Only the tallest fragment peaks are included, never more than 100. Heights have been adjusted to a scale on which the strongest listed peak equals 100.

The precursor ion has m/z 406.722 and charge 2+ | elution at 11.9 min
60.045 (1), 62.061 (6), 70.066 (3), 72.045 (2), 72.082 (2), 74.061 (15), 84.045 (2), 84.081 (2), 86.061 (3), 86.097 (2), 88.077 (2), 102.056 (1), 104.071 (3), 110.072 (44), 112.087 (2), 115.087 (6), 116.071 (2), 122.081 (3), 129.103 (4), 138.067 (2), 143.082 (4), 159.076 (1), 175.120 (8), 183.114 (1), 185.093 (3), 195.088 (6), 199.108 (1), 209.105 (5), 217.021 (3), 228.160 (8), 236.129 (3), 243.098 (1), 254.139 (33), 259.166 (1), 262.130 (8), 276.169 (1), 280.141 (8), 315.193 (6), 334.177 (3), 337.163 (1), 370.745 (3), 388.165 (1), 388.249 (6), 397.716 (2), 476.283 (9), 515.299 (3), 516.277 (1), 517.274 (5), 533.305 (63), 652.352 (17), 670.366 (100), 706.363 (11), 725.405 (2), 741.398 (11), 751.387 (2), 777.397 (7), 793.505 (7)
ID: AAHGTVTR - 0.99
Modifications: none | Chemical formula: C33H57N13O11 | Share of listed intensity explained: 69% | Bond coverage: 6 of 7 | Precursor neutral mass: 811.429 Da | Residues whose order the peaks leave open: T5-V6
What each peak is: 175.120 is y1, 276.169 is y2, 476.283 is y4, 533.305 is y5, 670.366 is y6, 741.398 is y7, 143.082 is b2, 280.141 is b3, 337.163 is b4, 515.299 is y5-H2O, 516.277 is y5-NH3, 652.352 is y6-H2O, 262.130 is b3-H2O, 115.087 is a2, 397.716 is precursor-H2O^2+, 159.076 is int GT, 195.088 is int HG, 209.105 is int AH, 72.082 is imm V, 74.061 is imm T, 110.072 is imm H, 112.087 is imm R-NH3

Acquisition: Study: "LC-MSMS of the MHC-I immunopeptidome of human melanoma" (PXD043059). organism=Homo sapiens. The analysis was done without digesting the sample with a protease. The mass spectrometer used for acquisition was orbitrap.